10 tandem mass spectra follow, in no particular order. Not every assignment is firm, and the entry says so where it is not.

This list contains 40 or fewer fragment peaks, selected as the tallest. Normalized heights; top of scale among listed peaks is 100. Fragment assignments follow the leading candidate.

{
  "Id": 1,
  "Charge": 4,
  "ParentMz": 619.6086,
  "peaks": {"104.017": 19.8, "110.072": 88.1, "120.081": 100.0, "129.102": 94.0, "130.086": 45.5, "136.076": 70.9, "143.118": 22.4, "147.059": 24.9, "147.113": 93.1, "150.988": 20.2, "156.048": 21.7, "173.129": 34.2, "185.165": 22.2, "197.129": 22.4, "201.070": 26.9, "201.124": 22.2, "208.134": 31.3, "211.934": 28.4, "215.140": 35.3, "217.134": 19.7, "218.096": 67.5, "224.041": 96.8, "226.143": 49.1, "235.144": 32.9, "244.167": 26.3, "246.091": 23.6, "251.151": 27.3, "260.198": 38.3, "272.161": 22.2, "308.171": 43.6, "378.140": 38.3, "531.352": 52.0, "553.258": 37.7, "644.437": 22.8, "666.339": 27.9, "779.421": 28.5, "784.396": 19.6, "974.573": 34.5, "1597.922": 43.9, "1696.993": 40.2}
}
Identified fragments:
129.102,y1-H2O
147.113,y1
110.072,immonium H
218.096,a2
531.352,y5
130.086,y1-NH3
1597.922,y15
308.171,int(GIH)
1696.993,y16
260.198,y2
553.258,b5
779.421,b7
666.339,b6
246.091,b2
644.437,y6
272.161,int(VAT)
Likeliest peptide: AC[+71.0371]GIHLLVATQRPSVDVITGLIK
How sure: good
Species: Bacillus subtilis; Precursor neutral mass: 2474.405 Da

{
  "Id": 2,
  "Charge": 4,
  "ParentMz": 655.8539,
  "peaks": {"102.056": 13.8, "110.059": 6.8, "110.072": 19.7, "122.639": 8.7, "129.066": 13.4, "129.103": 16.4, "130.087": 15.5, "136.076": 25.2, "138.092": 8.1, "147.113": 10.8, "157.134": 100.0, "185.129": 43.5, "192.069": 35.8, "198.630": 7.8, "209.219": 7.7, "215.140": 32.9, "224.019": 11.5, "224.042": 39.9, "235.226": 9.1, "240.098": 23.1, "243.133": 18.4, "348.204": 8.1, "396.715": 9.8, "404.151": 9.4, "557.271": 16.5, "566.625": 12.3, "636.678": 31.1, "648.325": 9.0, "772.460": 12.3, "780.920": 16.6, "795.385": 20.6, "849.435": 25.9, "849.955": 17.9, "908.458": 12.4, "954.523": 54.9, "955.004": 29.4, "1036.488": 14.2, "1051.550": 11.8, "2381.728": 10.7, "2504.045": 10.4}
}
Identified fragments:
157.134,a2
954.523,y17++
185.129,b2
215.140,int(LE-CO)
636.678,y17+++
849.435,y15++
110.072,immonium H
243.133,int(LE)
780.920,y14++
129.103,y1-H2O
130.087,y1-NH3
1036.488,y9
102.056,immonium E
566.625,y15+++
147.113,y1
396.715,y7++
348.204,int(PIH)
Likeliest peptide: ALEQSALPIHAVQLIEDTSRETAK
How sure: good
PTMs: none; Calculated monoisotopic mass: 2619.3868 Da; Explained intensity: 55%; Backbone bonds with an ion: 7 of 23; Species: Bacillus subtilis; Precursor neutral mass: 2619.386 Da

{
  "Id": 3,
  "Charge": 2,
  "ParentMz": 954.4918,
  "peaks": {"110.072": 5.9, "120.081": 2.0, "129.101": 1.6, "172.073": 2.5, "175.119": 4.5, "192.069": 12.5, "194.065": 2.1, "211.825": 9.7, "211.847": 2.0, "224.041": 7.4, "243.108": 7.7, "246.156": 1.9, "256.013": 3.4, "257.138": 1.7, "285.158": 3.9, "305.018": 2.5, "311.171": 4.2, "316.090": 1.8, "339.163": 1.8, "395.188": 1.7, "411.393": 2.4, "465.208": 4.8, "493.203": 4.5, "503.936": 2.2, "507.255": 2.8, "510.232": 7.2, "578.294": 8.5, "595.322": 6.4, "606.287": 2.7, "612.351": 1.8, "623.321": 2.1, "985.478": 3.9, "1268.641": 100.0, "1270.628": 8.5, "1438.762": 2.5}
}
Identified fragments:
1268.641,y11
243.108,b3
510.232,b6-NH3
110.072,immonium H
175.119,y1
285.158,int(NGL)
985.478,y8
172.073,int(NG)
246.156,y2
339.163,b4-NH3
Likeliest peptide: ANGLNGIPSVC[+71.0371]ESVHIAR
How sure: good
Species: Bacillus subtilis; Precursor neutral mass: 1906.969 Da

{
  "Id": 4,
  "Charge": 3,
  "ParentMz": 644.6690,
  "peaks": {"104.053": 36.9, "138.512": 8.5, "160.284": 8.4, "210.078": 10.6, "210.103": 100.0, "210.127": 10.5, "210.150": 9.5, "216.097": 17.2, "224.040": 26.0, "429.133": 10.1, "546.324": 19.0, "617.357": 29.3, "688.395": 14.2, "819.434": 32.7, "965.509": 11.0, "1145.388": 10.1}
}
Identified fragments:
104.053,immonium M
819.434,y9
617.357,y7
546.324,y6
216.097,int(TN)
688.395,y8
965.509,b9-NH3
Likeliest peptide: EPVTNLINTMMAAGGALTK
How sure: tentative
Precursor neutral mass: 1930.985 Da

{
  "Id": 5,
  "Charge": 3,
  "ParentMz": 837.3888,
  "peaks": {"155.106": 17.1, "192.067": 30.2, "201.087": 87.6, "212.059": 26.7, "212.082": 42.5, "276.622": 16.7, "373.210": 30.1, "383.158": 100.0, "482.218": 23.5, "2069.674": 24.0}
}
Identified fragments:
383.158,b4
373.210,y3
482.218,b5
Likeliest peptide: [-17.0265]-QAAEVC[+71.0371]GGGGGGRPDMAQAGGKQPEK
How sure: tentative
Precursor neutral mass: 2509.145 Da

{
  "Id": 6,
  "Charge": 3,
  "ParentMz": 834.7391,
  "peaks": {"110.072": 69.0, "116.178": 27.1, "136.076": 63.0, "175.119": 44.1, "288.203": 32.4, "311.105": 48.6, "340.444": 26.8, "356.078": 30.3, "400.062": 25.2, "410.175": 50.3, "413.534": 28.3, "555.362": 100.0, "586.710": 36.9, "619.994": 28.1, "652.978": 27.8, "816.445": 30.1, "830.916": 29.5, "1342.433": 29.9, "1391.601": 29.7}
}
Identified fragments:
555.362,y5
136.076,immonium Y
410.175,b3
311.105,b2
175.119,y1
288.203,y2
816.445,y7
Likeliest peptide: M(ox)YVLQQLEDAQTSYNM(ox)PAVLR
How sure: good
PTMs: oxidation on M1 and oxidation on M16; Calculated monoisotopic mass: 2501.1930 Da; Explained intensity: 49%; Backbone bonds with an ion: 6 of 20; Species: Bacillus subtilis; Precursor neutral mass: 2501.195 Da

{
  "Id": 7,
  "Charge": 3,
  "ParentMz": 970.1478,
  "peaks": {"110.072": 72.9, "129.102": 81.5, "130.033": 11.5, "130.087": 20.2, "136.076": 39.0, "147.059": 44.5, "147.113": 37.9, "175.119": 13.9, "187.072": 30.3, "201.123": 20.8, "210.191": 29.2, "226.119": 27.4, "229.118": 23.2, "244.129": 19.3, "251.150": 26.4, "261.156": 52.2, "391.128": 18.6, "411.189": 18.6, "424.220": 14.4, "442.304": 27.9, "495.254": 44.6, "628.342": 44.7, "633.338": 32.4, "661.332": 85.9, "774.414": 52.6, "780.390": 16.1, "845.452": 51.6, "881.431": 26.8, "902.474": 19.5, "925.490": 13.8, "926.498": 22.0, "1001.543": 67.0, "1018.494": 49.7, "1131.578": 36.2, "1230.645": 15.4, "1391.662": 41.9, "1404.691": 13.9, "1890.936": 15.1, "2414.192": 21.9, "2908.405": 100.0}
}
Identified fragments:
661.332,b6
129.102,y1-H2O
110.072,immonium H
1001.543,b10
774.414,b7
261.156,y2
845.452,b8
1018.494,y9
495.254,y4
1391.662,b13
136.076,immonium Y
147.113,y1
1131.578,y10
633.338,a6
187.072,int(GE)
881.431,y8
251.150,int(LH)
229.118,int(DI)
2414.192,b22
201.123,int(DI-CO)
130.087,y1-NH3
902.474,b9
244.129,y2-NH3
391.128,int(C[+71.0371]TD)
411.189,b4
780.390,y7
1230.645,y11
1890.936,b17
424.220,y3
1404.691,y12
Likeliest peptide: [-17.0265]-QIGELHLAGVC[+71.0371]TDIC[+71.0371]VLHTAVDAYNK
How sure: good
Species: Bacillus subtilis; Precursor neutral mass: 2907.422 Da

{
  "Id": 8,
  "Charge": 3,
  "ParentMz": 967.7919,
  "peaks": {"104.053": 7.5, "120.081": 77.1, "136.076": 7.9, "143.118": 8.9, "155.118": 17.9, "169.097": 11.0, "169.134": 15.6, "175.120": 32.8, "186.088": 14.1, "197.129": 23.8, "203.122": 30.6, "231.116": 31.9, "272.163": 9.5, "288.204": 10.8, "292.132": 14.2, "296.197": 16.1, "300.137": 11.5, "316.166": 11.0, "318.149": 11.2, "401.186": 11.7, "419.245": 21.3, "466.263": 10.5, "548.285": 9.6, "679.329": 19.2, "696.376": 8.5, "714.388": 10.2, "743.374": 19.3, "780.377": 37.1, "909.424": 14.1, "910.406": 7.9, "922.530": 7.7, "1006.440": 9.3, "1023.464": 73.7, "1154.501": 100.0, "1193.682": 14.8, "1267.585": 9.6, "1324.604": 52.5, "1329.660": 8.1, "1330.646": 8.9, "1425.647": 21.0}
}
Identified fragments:
1154.501,y9
120.081,immonium F
1023.464,y8
1324.604,y11
780.377,y6
175.120,y1
231.116,b2
203.122,a2
197.129,int(PV)
419.245,y3
1425.647,y12
679.329,y5
296.197,int(PVV)
169.134,int(PV-CO)
909.424,y7
186.088,int(GQ)
401.186,b4-H2O
300.137,b3-H2O
318.149,b3
316.166,int(PAF)
169.097,int(PA)
288.204,y2
714.388,b7
548.285,y4
1267.585,y10
272.163,int(TGI)
1006.440,y8-NH3
696.376,b7-H2O
1329.660,b13
104.053,immonium M
Likeliest peptide: VMSTPVVGQFDPAFTGIMNETMEMLR
How sure: firm
PTMs: none; Calculated monoisotopic mass: 2900.3581 Da; Explained intensity: 86%; Backbone bonds with an ion: 16 of 25; Species: Bacillus subtilis; Precursor neutral mass: 2900.354 Da

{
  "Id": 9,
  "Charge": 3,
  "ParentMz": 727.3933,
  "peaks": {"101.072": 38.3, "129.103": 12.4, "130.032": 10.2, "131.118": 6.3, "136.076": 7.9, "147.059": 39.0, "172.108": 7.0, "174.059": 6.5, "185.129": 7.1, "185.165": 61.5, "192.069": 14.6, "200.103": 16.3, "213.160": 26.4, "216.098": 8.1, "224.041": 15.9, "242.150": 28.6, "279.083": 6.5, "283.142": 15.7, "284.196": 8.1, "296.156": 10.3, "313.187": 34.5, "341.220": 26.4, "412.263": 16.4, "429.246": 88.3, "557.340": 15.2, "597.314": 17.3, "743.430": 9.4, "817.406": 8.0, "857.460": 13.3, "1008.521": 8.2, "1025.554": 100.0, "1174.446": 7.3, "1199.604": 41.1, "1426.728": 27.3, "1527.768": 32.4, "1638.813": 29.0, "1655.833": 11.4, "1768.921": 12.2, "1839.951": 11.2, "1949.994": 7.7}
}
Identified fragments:
1025.554,y9
429.246,y4
185.165,a2
1199.604,y10
101.072,immonium Q
313.187,int(LQA)
1527.768,y14
1638.813,y15-NH3
242.150,int(LQ)
1426.728,y13
213.160,b2
341.220,b3
597.314,int(PANWK)
412.263,b4
200.103,int(QA)
283.142,int(PAN)
557.340,y5
857.460,y7
129.103,y1-H2O
1768.921,y16
1655.833,y15
1839.951,y17
743.430,y6
1008.521,y9-NH3
216.098,int(TGG)
1949.994,y18-H2O
185.129,int(AL)
172.108,int(QA-CO)
Likeliest peptide: VLQALQTGGLC[+71.0371]PANWKPGQK
How sure: good
Species: Bacillus subtilis; Precursor neutral mass: 2179.158 Da

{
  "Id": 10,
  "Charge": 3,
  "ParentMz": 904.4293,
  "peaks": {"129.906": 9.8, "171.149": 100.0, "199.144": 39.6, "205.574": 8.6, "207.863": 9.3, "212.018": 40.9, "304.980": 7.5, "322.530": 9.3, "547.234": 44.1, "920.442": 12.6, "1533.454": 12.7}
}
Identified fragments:
171.149,a2
547.234,y6
199.144,b2
Likeliest peptide: VVTGTMTESMIHDYMNLIKPGETSG
How sure: tentative
Precursor neutral mass: 2710.266 Da

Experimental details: Taxon: Bacillus subtilis subsp. subtilis str. 168. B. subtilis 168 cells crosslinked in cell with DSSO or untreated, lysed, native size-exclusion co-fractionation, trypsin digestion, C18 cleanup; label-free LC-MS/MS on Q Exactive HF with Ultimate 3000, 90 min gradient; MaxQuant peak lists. Digestion of the proteins employed trypsin.